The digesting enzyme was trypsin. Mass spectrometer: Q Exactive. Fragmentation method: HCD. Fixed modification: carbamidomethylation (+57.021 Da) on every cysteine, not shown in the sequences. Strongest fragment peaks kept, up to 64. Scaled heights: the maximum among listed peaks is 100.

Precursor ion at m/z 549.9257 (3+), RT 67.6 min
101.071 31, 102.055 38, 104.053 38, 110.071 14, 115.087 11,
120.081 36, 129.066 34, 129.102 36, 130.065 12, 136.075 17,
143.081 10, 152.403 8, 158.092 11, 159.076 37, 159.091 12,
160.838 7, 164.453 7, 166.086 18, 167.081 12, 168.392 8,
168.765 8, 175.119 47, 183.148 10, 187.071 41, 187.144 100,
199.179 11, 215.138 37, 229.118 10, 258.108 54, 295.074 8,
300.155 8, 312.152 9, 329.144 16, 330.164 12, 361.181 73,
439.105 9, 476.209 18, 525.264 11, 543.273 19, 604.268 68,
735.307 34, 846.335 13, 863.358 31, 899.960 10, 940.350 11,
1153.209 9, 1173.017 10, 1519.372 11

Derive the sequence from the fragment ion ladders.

Precursor neutral mass is 1646.755 Da (m/z 549.9257, charge state 3+).

y series, C-terminal residue first, counted from water plus a proton (19.018):
y1 175.119: +156.101 = R
y 361.181: +186.062 = maybe W, or A + D, or E + G; order not shown
y 476.209: +115.028 = D
y 604.268: +128.059 = Q
y 735.307: +131.039 = M
y 863.358: +128.051 = Q
MH+ minus the last y ion: 784.40 = a gap (residues unknown)

b series (read from the N-terminus; start 1.007, a proton):
b2 215.138: +214.131 = maybe L/I + T; order not shown
b3 330.164: +115.026 = D
b 543.273: +213.109 = maybe G + R, or N + V; order not shown

Joining the ladders at b 543.273 and y 863.358: 242.14 = maybe E + L/I, or K + N; order not shown

What the steps support is (214.131 Da)D(213.109 Da)(242.14 Da)QMQD(186.062 Da)R; they leave the rest open.

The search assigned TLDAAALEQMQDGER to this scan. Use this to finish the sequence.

214.131: TL, 214.132 by calculation
213.109: AAA, 213.111 by calculation
242.14: LE, 242.127 by calculation
186.062: GE, 186.064 by calculation
The whole peptide comes to 1646.757 Da, against 1646.755 measured.

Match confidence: confident, 99%
Assignments: y1 = 175.119 | y3 = 361.181 | y4 = 476.209 | y5 = 604.268 | y6 = 735.307 | y7 = 863.358 | b2 = 215.138 | b3 = 330.164 | b6 = 543.273 | y1-NH3 = 158.092 | y7-NH3 = 846.335 | b3-H2O = 312.152 | b6-H2O = 525.264 | a2 = 187.144 | int AA-CO = 115.087 | int AA = 143.081 | int DA-CO = 159.076 | int DA = 187.071 | int LD = 229.118 | int EQ = 258.108 | int LDA = 300.155 | int DAAA = 329.144 | imm(Q) = 101.071 | imm(E) = 102.055 | imm(M) = 104.053